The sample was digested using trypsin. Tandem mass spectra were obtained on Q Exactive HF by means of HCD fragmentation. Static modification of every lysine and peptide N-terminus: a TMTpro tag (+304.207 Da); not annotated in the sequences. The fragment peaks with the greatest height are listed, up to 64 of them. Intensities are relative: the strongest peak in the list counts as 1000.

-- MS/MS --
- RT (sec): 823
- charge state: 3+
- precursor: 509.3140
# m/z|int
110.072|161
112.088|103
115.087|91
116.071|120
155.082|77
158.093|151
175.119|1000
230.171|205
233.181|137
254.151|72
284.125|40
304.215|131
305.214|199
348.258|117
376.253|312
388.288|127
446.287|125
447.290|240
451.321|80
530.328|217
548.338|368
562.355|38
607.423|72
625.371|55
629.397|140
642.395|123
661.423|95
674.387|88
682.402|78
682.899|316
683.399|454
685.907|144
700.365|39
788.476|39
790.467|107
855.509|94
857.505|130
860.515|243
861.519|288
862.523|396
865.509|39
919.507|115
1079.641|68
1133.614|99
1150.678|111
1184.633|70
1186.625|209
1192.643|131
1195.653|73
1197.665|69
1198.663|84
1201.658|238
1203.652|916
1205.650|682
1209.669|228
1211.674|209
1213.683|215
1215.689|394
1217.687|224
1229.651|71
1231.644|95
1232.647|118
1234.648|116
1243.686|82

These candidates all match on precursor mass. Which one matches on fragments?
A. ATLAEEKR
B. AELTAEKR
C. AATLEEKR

C, namely AATLEEKR. Totals of matched b and y ions: 9 for A, 7 for B and 12 for C.

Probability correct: 99%
Fragment annotation: 112.088 R-17 immonium, 158.093 y1-17, 175.119 y1, 304.215 y2^2, 305.214 whole tag, 348.258 a1, 376.253 b1, 447.290 b2, 530.328 b3-18, 548.338 b3, 607.423 y2, 661.423 b4, 790.467 b5, 865.509 y4, 919.507 b6, 1079.641 y6, 1150.678 y7